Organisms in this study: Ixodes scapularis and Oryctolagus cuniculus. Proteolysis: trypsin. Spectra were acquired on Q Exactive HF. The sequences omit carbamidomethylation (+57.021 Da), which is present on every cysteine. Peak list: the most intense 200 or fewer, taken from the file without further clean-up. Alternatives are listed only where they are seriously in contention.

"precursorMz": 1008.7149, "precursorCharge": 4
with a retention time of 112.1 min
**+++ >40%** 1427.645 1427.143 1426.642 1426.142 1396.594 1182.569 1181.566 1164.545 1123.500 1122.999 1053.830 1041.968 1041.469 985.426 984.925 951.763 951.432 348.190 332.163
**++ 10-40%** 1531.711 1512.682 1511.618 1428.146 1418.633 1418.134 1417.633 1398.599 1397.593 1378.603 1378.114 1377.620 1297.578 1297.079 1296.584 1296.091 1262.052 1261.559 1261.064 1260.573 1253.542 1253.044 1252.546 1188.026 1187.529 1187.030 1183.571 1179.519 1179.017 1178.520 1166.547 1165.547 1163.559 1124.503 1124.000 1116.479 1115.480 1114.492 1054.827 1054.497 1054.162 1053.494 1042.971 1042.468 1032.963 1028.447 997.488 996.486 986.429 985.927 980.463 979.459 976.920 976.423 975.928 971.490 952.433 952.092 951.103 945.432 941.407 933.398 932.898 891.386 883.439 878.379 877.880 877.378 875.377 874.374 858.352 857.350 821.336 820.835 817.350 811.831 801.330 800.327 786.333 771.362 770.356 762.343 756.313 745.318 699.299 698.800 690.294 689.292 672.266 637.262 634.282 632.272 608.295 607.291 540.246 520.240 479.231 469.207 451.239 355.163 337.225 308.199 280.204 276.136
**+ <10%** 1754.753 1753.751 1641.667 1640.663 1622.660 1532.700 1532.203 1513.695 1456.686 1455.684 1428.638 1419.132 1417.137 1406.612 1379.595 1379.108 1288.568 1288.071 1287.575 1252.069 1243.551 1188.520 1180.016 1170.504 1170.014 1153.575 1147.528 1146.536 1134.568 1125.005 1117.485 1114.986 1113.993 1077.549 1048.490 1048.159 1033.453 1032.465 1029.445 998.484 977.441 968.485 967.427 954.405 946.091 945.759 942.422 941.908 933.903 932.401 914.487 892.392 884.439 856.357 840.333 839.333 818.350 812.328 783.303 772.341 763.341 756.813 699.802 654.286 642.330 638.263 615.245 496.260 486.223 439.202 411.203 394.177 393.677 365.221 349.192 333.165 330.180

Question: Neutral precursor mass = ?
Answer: The expression (m/z − 1.00728) × 4 evaluates to 4030.830 Da.

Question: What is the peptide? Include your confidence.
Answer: GGAPQENYGPPIPYAFQYLSQLEDGSHSHEQNGDGSGK [confident]

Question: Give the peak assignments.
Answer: internal FQ 276.136, internal PPI 308.199, y4-18 330.180, internal PYA 332.163, internal PYA+i 333.165, y4 348.190, y4+i 349.192, internal PQE 355.163, internal GPPI 365.221, b5-17 394.177, b5 411.203, internal FQY 439.202, internal PQEN 469.207, internal PYAF 479.231, internal QLED 486.223, y6 520.240, b6 540.246, internal PYAFQ 607.291, internal PYAFQ+i 608.295, internal PQENY 632.272, y7 634.282, b7-17 637.262, b7-17+i 638.263, b7 654.286, internal PQENYG 689.292, internal PQENYG+i 690.294, y14^2 698.800, y14^2+i 699.299, y14^2+2i 699.802, y8-17 745.318, y15^2 756.313, y15^2+i 756.813, y8 762.343, y8+i 763.341, internal PYAFQY 770.356, internal PYAFQY+i 771.362, b8-17 800.327, b8-17+i 801.330, y16-18^2 811.831, y16-18^2+i 812.328, b8 817.350, b8+i 818.350, y16^2 820.835, y16^2+i 821.336, b9-18 856.357, b9-17 857.350, b9-17+i 858.352, b9 874.374, b9+i 875.377, y17^2 877.378, y17^2+i 877.880, y17^2+2i 878.379, y9 891.386, y9+i 892.392, y18-18^2 932.401, y18-17^2 932.898, y18-17^2+i 933.398, y18-17^2+2i 933.903, y18^2 941.407, y18^2+i 941.908, y26^3 951.103, y26^3+i 951.432, y26^3+2i 951.763, y26^3+3i 952.092, b10-17 954.405, y19-18^2 975.928, y19-18^2+i 976.423, y19-18^2+2i 976.920, y19^2 984.925, y19^2+i 985.426, y19^2+2i 985.927, y19^2+3i 986.429, y10 1028.447, y10+i 1029.445, y20-18^2 1032.465, y20-17^2 1032.963, y20^2 1041.469, y20^2+i 1041.968, y20^2+2i 1042.468, y20^2+3i 1042.971, y29^3 1053.494, y29^3+i 1053.830, y29^3+2i 1054.162, y29^3+3i 1054.497, y21-18^2 1113.993, y21-18^2+i 1114.492, y21-18^2+2i 1114.986, y11 1115.480, y11+i 1116.479, y11+2i 1117.485, y21^2 1122.999, y21^2+i 1123.500, y21^2+2i 1124.000, y21^2+3i 1124.503, a12 1153.575, b12-18 1163.559, b12-17 1164.545, b12-17+i 1165.547, b12-17+2i 1166.547, y22-17^2 1178.520, y22-17^2+i 1179.017, y22-17^2+2i 1179.519, y22-17^2+3i 1180.016, b12 1181.566, b12+i 1182.569, b12+2i 1183.571, y22^2 1187.030, y22^2+i 1187.529, y22^2+2i 1188.026, y22^2+3i 1188.520, y12 1252.546, y12+i 1253.542, y23^2 1260.573, y23^2+i 1261.064, y23^2+2i 1261.559, y23^2+3i 1262.052, y24-17^2 1287.575, y24-17^2+i 1288.071, y24-17^2+2i 1288.568, y24^2 1296.091, y24^2+i 1296.584, y24^2+2i 1297.079, y24^2+3i 1297.578, y25^2 1377.620, y25^2+i 1378.114, y14 1396.594, y14+i 1397.593, y14+2i 1398.599, y26-18^2 1417.137, y26-17^2 1417.633, y26-17^2+i 1418.134, y26-17^2+2i 1418.633, y26-17^2+3i 1419.132, y26^2 1426.142, y26^2+i 1426.642, y26^2+2i 1427.143, y26^2+3i 1427.645, y15 1511.618, y16-18 1622.660, y16 1640.663, y16+i 1641.667, y17 1753.751, y17+i 1754.753

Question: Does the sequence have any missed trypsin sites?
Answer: Missed sites: 0.

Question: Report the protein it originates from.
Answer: Cuticular protein, putative (8026846, B7PA48, Ixodes scapularis), residues 19 to 56.